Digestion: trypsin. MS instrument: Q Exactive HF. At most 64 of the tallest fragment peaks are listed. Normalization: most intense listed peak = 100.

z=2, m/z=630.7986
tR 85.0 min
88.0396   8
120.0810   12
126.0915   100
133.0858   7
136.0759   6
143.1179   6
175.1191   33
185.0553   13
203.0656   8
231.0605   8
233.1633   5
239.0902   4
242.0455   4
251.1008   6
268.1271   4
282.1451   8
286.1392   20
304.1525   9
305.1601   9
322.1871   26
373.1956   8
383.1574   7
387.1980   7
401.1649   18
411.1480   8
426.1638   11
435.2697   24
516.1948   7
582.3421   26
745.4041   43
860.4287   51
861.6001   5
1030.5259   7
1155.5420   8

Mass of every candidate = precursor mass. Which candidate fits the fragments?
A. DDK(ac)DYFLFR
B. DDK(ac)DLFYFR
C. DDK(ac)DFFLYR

It's A: DDK(ac)DYFLFR. b and y ions that find a matching peak: 10 for A, 8 for B and 7 for C.

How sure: very high
Matched peaks:
mz,ion
88.04,a1
120.08,F immonium
126.09,K(ac)-NH3 immonium
136.08,Y immonium
143.12,K(ac) immonium
175.12,y1
203.07,a2
231.06,b2
286.14,int. DK(ac)
305.16,y2-NH3
322.19,y2
383.16,b3-H2O
401.16,b3
426.16,int. DYF
435.27,y3
516.19,b4
582.34,y4
745.40,y5
860.43,y6
1030.53,y7